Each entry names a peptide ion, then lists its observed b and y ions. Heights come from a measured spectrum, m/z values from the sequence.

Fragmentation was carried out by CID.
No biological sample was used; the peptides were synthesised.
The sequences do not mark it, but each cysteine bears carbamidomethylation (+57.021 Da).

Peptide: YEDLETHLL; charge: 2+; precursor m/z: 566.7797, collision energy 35
242.150 1 y4 2+
245.186 3 y2
293.113 36 b2
363.213 1 y6 2+
382.245 6 y3
408.140 21 b3
420.727 1 y7 2+
444.690 5 b7 2+
483.293 22 y4
485.248 1 y8 2+
501.232 18 b8 2+
521.224 9 b4
612.335 27 y5
650.267 8 b5
725.419 16 y6
751.314 2 b6
840.446 100 y7
888.373 8 b7
969.489 6 y8
1001.457 5 b8

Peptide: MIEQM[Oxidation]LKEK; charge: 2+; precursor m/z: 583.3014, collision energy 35
245.132 23 b2
259.171 2 y4 2+
276.155 14 y2
374.174 12 b3
396.718 2 y6 2+
404.250 16 y3
461.239 40 y7 2+
502.233 5 b4
510.249 2 b8 2+
517.334 44 y4
517.781 44 y8 2+
649.268 9 b5
664.370 15 y5
762.352 15 b6
792.428 33 y6
890.447 22 b7
921.471 100 y7
1019.490 32 b8
1034.555 10 y8

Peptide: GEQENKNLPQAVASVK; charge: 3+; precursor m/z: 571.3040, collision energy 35
167.110 1 y3 2+
187.071 2 b2
246.181 1 y2
252.163 1 y5 2+
315.130 2 b3
333.213 3 y3
343.659 1 b6 2+
351.711 1 y7 2+
400.237 100 y8 2+
400.680 51 b7 2+
404.250 6 y4
444.173 13 b4
457.222 40 b8 2+
503.319 20 y5
505.749 7 b9 2+
513.801 1 y10 2+
558.215 2 b5
574.356 2 y6
577.848 1 y11 2+
605.297 8 b11 2+
634.870 10 y12 2+
654.831 6 b12 2+
686.310 3 b6
690.349 8 b13 2+
699.391 15 y13 2+
702.414 12 y7
733.865 2 b14 2+
763.420 14 y14 2+
783.400 4 b15 2+
799.467 80 y8
800.353 45 b7
827.942 1 y15 2+
913.437 50 b8
1010.490 1 b9
1026.594 1 y10
1138.549 1 b10
1268.732 1 y12
1397.775 1 y13

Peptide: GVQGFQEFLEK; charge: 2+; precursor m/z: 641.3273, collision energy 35
276.155 5 y2
285.156 7 b3
333.179 1 y5 2+
342.177 3 b4
389.239 8 y3
397.208 1 y6 2+
489.246 8 b5
499.253 1 y8 2+
536.308 10 y4
563.282 100 y9 2+
612.817 1 y10 2+
617.304 5 b6
665.350 10 y5
746.347 6 b7
793.409 17 y6
893.415 5 b8
940.477 10 y7
997.499 46 y8
1006.499 8 b9
1125.557 6 y9
1135.542 9 b10

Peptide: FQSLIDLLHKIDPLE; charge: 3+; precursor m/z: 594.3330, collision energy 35
261.145 1 y2
276.134 8 b2
357.705 1 y6 2+
358.197 4 y3
363.166 1 b3
426.235 2 y7 2+
473.224 1 y4
476.250 1 b4
482.777 1 y8 2+
539.319 11 y9 2+
589.334 1 b5
596.832 1 y10 2+
598.345 1 b10 2+
653.374 5 y11 2+
654.887 1 b11 2+
704.361 1 b6
709.916 5 y12 2+
712.401 5 b12 2+
714.403 1 y6
753.432 100 y13 2+
760.927 1 b13 2+
817.445 12 b7
817.462 12 y14 2+
817.469 12 b14 2+
851.462 3 y7
930.529 1 b8
964.546 1 y8
1067.588 1 b9
1077.630 1 y9
1192.657 1 y10
1305.741 1 y11

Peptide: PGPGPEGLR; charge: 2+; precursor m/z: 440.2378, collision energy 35
155.081 4 b2
175.119 2 y1
252.134 1 b3
286.164 3 y5 2+
288.203 1 y2
309.156 5 b4
314.674 1 y6 2+
345.224 5 y3
363.201 100 y7 2+
391.711 16 y8 2+
406.208 1 b5
474.267 1 y4
535.251 3 b6
571.320 12 y5
592.273 1 b7
628.341 7 y6
705.357 2 b8
725.394 14 y7
782.416 10 y8

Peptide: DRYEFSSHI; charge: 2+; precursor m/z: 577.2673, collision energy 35
222.116 1 y4 2+
269.161 12 y2
272.135 3 b2
356.158 5 b5 2+
356.193 5 y3
360.172 1 y6 2+
435.199 1 b3
443.190 5 b7 2+
443.225 5 y4
511.720 100 b8 2+
519.754 67 y8 2+
564.241 11 b4
590.293 7 y5
711.310 10 b5
719.336 2 y6
798.342 14 b6
882.399 5 y7
885.374 58 b7
1022.433 7 b8